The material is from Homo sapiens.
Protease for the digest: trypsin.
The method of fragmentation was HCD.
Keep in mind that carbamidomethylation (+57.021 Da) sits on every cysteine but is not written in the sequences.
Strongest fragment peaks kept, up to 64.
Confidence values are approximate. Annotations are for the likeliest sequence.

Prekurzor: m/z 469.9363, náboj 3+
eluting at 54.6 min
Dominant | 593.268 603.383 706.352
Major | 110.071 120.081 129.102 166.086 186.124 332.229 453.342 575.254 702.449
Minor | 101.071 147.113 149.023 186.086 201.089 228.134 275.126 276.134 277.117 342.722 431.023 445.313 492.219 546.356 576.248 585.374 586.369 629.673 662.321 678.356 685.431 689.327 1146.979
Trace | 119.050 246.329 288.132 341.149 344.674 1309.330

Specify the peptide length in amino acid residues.
12 residues.

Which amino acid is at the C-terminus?
K, that is, lysine.

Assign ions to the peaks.
147.113: y1 +K | 332.229: y3 +GK | 445.313: y4 +I | 546.356: y5 +T | 603.383: y6 +G | 702.449: y7 +V | 492.219: b3 +[+43.0058]-RYE | 593.268: b4 +T | 706.352: b5 +L | 129.102: y1-H2O | 585.374: y6-H2O | 342.722: y7-H2O^2 | 575.254: b4-H2O | 288.132: b4-H2O^2 | 689.327: b5-NH3 | 344.674: b5-H2O^2 | 678.356: a5 | 186.124: internal GK

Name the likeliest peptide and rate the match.
[+43.0058]-RYETLVGTIGKK
Match confidence: high
Next best: none

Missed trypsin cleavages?
missed=2; after R1 and K11.

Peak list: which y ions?
y1, y3, y4, y5, y6 and y7.

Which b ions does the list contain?
b3, b4 and b5.

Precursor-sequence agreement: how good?
That is an error of -0.8 ppm, since the calculated m/z is 469.9367.